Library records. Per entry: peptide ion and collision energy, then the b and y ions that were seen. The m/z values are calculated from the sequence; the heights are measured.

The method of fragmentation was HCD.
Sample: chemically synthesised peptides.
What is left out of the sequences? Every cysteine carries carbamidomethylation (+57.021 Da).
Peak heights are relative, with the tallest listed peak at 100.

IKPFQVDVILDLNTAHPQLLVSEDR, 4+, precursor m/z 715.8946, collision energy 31
175.12 29.7 y1
242.19 31.5 b2
290.15 13.7 y2
339.24 2.4 b3
414.73 13.7 b7++
419.19 3.4 y3
464.27 10.2 b8++
486.31 5.8 b4
506.22 18.9 y4
520.81 3.3 b9++
528.79 10.5 y9++
597.32 24.2 y10++
602.34 4.0 b16+++
605.29 17.7 y5
614.37 4.6 b5
632.84 5.4 y11++
634.87 16.0 b11++
645.35 4.4 y17+++
678.37 3.7 y18+++
683.36 26.3 y12++
713.43 5.5 b6
716.71 15.0 y19+++
740.38 61.0 y13++
748.43 9.6 b13++
792.42 11.6 y21+++
796.92 44.4 y14++
828.46 96.3 b7
831.46 9.8 y7
841.45 6.4 y22+++
854.44 100.0 y15++
910.98 62.5 y16++
927.53 59.7 b8
959.52 7.2 y8
967.52 12.1 y17++
1040.61 26.5 b9
1056.57 57.4 y9
1193.63 11.4 y10
1264.66 4.9 y11
1268.72 5.1 b11

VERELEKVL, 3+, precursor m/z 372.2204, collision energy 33
132.10 39.5 y1
193.11 1.5 b3++
229.12 6.1 b2
231.17 37.6 y2
257.63 2.9 b4++
359.27 8.4 y3
385.22 13.4 b3
442.75 100.0 b7++
488.31 5.7 y4
492.28 8.7 b8++
508.29 18.1 y8++
514.26 19.7 b4
627.35 9.5 b5
756.39 26.8 b6
884.48 17.9 b7

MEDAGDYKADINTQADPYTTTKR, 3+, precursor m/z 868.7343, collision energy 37
175.12 13.9 y1
261.09 14.9 b2
303.21 2.5 y2
376.12 17.1 b3
385.21 0.8 y6++
404.26 2.9 y3
433.74 10.0 y7++
447.15 1.8 b4
491.25 1.6 y8++
504.18 1.4 b5
505.31 7.8 y4
606.36 14.5 y5
619.20 4.1 b6
769.42 11.2 y6
782.27 1.8 b7
866.47 100.0 y7
911.97 1.2 y16++
981.50 10.8 y8
993.50 0.9 y17++
1052.54 14.2 y9
1096.43 7.5 b10
1180.60 3.6 y10
1209.51 2.8 b11
1281.64 3.3 y11
1323.55 1.2 b12
1395.69 2.6 y12
1508.77 0.8 y13
1623.80 1.9 y14

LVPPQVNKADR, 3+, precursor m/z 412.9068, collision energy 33
175.12 26.3 y1
213.16 13.6 b2
290.15 4.9 y2
302.16 1.0 y5++
361.18 18.2 y3
415.73 11.4 y7++
464.25 100.0 y8++
489.28 5.5 y4
512.78 78.2 y9++
603.32 19.3 y5
702.39 34.4 y6
830.45 19.3 y7
927.50 26.4 y8

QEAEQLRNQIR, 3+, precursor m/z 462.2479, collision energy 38
175.12 56.4 y1
258.11 5.5 b2
288.20 9.1 y2
329.15 7.5 b3
343.71 13.9 y5++
400.25 27.7 y6++
416.26 9.2 y3
464.28 56.6 y7++
528.80 44.9 y8++
530.30 32.7 y4
564.32 100.0 y9++
628.84 17.7 y10++

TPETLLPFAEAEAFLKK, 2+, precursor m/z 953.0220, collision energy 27
147.11 4.0 y1
199.11 5.0 b2
275.21 3.7 y2
328.15 11.9 b3
388.29 2.3 y3
429.20 12.4 b4
535.36 2.6 y4
542.28 34.3 b5
577.32 0.3 y10++
606.40 3.8 y5
625.84 4.5 y11++
655.37 41.6 b6
682.38 3.1 y12++
735.44 1.5 y6
738.93 0.7 y13++
752.42 0.6 b7
789.45 1.9 y14++
806.48 2.5 y7
853.97 2.9 y15++
899.49 0.9 b8
902.50 3.4 y16++
935.52 4.9 y8
970.52 0.7 b9
1006.56 3.5 y9
1099.57 0.9 b10
1153.63 2.9 y10
1170.60 0.5 b11
1250.68 100.0 y11
1299.65 0.4 b12
1363.76 19.2 y12
1370.68 1.1 b13
1476.85 5.1 y13
1517.75 0.9 b14
1577.89 2.9 y14
1630.84 1.1 b15
1706.94 1.4 y15

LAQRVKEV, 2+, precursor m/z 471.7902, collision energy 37
118.09 14.4 y1
185.13 22.7 b2
235.15 1.9 b4++
247.13 3.1 y2
313.19 4.3 b3
348.73 2.7 b6++
375.22 7.6 y3
379.73 2.6 y6++
413.25 37.3 b7++
415.25 12.1 y7++
469.29 31.4 b4
474.29 1.6 y4
568.36 14.3 b5
630.39 13.8 y5
696.45 57.7 b6
758.45 58.3 y6
825.49 10.5 b7
829.49 100.0 y7

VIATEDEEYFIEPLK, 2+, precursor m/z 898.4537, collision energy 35
147.11 47.9 y1
213.16 47.0 b2
260.20 12.8 y2
284.20 12.8 b3
357.25 100.0 y3
486.29 33.9 y4
599.38 9.4 y5
746.44 14.1 y6
909.51 19.3 y7
1038.55 16.5 y8
1282.62 21.9 y10
1411.66 9.9 y11
1583.75 10.5 y13

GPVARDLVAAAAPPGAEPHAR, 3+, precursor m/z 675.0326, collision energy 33
155.08 3.5 b2
175.12 7.8 y1
246.16 1.4 y2
404.74 2.2 b8++
417.71 40.7 y8++
440.26 11.7 b9++
466.24 100.0 y9++
475.77 14.5 b10++
480.27 20.0 y4
511.29 3.6 b11++
596.32 2.3 b6
608.32 1.5 y13++
609.31 4.9 y5
680.35 3.6 y6
709.40 3.7 b7
737.37 15.4 y7
772.41 2.2 b17++
808.47 6.6 b8
834.42 58.9 y8
879.50 11.6 b9
931.47 68.6 y9
950.54 13.1 b10
1002.51 5.3 y10
1021.58 16.3 b11
1073.55 2.7 y11
1092.62 45.6 b12

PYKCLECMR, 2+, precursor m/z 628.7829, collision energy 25
175.12 27.2 y1
261.12 21.4 b2
389.22 15.8 b3
498.72 96.1 y7++
549.25 10.8 b4
580.26 37.1 y8++
595.23 15.3 y4
708.32 18.6 y5
868.35 100.0 y6
996.44 52.2 y7
1159.51 9.4 y8